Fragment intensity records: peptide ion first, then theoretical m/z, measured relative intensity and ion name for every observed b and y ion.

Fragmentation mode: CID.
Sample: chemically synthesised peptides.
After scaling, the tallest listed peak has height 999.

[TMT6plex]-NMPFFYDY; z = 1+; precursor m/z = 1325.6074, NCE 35
475.254 180 b2
572.306 20 b3
719.375 130 b4
851.361 70 y6
866.443 270 b5
982.401 50 y7
1029.507 300 b6
1144.533 999 b7

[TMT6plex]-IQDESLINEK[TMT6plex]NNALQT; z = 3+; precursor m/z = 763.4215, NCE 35
248.124 40 y2
343.254 40 b1
361.208 20 y3
432.245 10 y4
471.313 10 b2
546.288 10 y5
573.819 10 y8++
586.340 20 b3
630.841 80 y9++
660.331 70 y6
687.383 30 y10++
715.382 40 b4
802.414 20 b5
814.967 220 b10++
871.988 110 b11++
909.476 10 y14++
915.498 50 b6
929.010 190 b12++
964.528 579 b13++
973.505 10 y15++
1017.589 20 y7
1021.070 999 b14++
1028.583 50 b7
1085.099 20 b15++
1142.625 20 b8

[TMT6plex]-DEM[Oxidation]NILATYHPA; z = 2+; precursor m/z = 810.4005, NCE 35
324.167 50 y3
345.197 30 b1
474.240 30 b2
487.230 20 y4
588.278 40 y5
621.275 10 b3
659.315 50 y6
717.350 999 b10++
735.318 90 b4
765.877 90 b11++
772.399 40 y7
848.402 240 b5
885.483 10 y8
961.486 140 b6
1032.523 200 b7
1133.571 170 b8
1146.561 10 y10
1275.604 20 y11
1296.634 450 b9
1433.693 90 b10

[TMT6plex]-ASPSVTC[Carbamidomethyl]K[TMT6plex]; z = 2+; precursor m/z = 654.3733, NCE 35
301.207 310 b1
368.715 20 y4++
376.276 230 y1
388.239 460 b2
460.757 40 y6++
485.292 20 b3
504.273 30 y7++
536.306 190 y2
572.324 170 b4
637.354 669 y3
671.393 130 b5
736.422 60 y4
772.440 140 b6
823.455 90 y5
920.507 999 y6
932.471 100 b7
1007.539 529 y7

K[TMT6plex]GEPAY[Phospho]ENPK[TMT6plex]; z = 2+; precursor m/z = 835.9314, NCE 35
356.713 50 b5++
376.276 569 y1
415.287 669 b2
473.328 729 y2
478.228 20 b6++
480.225 60 y5++
515.744 20 y6++
542.749 60 b7++
544.329 979 b3
564.270 30 y7++
587.371 360 y3
599.771 60 b8++
628.792 50 y8++
641.382 50 b4
648.297 140 b9++
657.302 80 y9++
712.419 210 b5
716.414 300 y4
955.449 120 b6
959.444 130 y5
1030.481 160 y6
1084.491 210 b7
1127.534 999 y7
1198.534 599 b8
1256.576 90 y8
1295.587 80 b9
1313.598 140 y9